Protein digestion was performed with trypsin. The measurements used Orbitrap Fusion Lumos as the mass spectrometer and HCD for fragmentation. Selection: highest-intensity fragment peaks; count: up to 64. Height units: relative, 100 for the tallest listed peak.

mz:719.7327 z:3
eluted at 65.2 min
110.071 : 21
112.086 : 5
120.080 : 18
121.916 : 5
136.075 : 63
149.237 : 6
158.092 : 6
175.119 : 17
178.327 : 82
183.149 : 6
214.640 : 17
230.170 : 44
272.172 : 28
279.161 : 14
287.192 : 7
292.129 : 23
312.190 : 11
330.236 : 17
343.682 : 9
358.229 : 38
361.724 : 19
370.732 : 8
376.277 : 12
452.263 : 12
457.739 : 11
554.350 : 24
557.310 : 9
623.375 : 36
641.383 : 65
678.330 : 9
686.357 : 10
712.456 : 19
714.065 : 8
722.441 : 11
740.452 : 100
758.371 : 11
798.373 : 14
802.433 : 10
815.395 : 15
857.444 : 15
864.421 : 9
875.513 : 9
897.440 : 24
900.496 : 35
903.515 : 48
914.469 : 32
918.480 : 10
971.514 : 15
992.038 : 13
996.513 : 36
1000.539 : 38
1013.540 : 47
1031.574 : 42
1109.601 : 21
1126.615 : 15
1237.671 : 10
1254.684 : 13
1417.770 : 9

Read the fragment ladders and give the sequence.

From precursor m/z 719.7327 and charge 3+, the neutral mass comes to 2156.176 Da.

Stepping through the y ions from the C-terminus, beginning from water plus a proton (19.018):
y1 175.119: +156.101 = R
y2 272.172: +97.053 = P
y4 557.310: +285.138 = possibly E + R, or V + W (order not shown)
y5 686.357: +129.047 = E
y6 815.395: +129.038 = E
y7 914.469: +99.074 = V
y8 1013.540: +99.071 = V
y9 1126.615: +113.075 = L/I
y10 1254.684: +128.069 = Q
Beyond the last y ion, up to the whole peptide (MH+): 902.50 = a gap (residues unknown)

The b ladder begins at 1.007 (a proton) and is read from the N-terminus:
b1 287.192: +286.185 = G with the terminal +229.16
b2 358.229: +71.037 = A
b4 554.350: +196.121 = possibly P + V (order not shown)
b5 641.383: +87.033 = S
b6 740.452: +99.069 = V
b7 903.515: +163.063 = Y
b8 1031.574: +128.059 = Q

The steps fix [TMT6plex]-GA[196.121 Da]SVYQLVVEE[285.138 Da]PR, where a mass stands for residues that they leave open. L is written for L/I.

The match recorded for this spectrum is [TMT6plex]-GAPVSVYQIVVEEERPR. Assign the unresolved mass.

196.121 = PV (calculated 196.121)
285.138 = ER (calculated 285.144)
Peptide mass: 2156.179 Da (calculated).

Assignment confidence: almost certain, 99%
Ion assignments:
740.452	b_6
641.383	b_5
136.075	imm Y
903.515	b_7
1013.540	y_8
230.170	tag ion
1031.574	b_8
358.229	b_2
623.375	b_5-H2O
996.513	y_8-NH3
900.496	y_15²⁺
914.469	y_7
272.172	y_2
897.440	y_7-NH3
554.350	b_4
292.129	int YQ
1109.601	y_9-NH3
712.456	a_6
214.640	y_3²⁺
330.236	a_2
175.119	y_1
815.395	y_6
1126.615	y_9
798.373	y_6-NH3
279.161	y_4²⁺
1254.684	y_10
992.038	b_16²⁺
722.441	b_6-H2O
457.739	y_7²⁺
686.357	y_5
802.433	y_13²⁺
1237.671	y_10-NH3
875.513	a_7
343.682	y_5²⁺
557.310	y_4
714.065	precursor-NH3³⁺
287.192	b_1
158.092	y_1-NH3
112.086	imm R-NH3